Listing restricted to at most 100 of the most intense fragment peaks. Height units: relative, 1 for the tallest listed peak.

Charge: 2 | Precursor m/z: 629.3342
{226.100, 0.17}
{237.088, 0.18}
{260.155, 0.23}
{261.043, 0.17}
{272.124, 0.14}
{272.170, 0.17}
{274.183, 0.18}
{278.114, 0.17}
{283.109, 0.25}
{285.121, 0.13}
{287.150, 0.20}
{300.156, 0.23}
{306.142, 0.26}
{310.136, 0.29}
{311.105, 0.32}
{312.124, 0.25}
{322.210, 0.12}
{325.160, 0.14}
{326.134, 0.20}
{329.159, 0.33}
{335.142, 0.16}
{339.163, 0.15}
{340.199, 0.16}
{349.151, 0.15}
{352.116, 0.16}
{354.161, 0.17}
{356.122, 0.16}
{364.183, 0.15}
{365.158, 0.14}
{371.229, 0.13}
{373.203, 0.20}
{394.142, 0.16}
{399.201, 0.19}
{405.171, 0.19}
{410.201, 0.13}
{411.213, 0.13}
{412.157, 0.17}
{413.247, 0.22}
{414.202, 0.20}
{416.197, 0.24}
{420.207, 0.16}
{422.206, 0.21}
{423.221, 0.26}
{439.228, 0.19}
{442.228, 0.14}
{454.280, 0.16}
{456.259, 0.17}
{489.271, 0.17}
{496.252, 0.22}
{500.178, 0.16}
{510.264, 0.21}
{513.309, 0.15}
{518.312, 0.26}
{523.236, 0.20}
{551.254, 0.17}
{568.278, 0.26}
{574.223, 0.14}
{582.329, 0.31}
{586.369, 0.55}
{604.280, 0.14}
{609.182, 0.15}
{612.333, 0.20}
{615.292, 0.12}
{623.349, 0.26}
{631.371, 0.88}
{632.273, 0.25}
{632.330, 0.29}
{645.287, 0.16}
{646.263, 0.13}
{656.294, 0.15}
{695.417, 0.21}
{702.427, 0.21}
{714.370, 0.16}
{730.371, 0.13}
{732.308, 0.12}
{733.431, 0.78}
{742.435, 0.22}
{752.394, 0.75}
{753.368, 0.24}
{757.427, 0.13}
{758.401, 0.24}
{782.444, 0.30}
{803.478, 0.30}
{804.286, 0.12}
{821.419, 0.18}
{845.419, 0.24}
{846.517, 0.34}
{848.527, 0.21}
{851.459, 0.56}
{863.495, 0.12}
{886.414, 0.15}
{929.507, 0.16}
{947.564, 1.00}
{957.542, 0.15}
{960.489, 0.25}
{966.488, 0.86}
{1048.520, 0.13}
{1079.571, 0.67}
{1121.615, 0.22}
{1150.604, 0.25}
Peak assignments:
a2: 283.11
b2: 311.11
b3-H2O: 394.14
b3: 412.16
y4-NH3: 456.26
y5: 586.37
y6: 733.43
y7: 846.52
y8: 947.56
Best match: M(+15.99)YTIFIGQLR - 0.90
Mods: oxidation on M1
Formula: C58H92N14O15S
Mass error: -3.9 ppm
Intensity explained: 16%
Bond coverage: 4 of 9
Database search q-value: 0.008
From protein: Protein EXPORTIN 1A (XPO1, Q9SMV6)
Location: 277-286
Protein's organism: Arabidopsis thaliana

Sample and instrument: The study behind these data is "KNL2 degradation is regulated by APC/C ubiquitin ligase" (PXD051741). The sample was prepared from Arabidopsis thaliana. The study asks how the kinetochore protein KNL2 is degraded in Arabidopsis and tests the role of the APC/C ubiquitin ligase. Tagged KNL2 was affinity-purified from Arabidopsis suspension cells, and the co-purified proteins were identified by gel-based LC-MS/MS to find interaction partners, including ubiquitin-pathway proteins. The sample was digested using trypsin. These spectra were measured on maXis.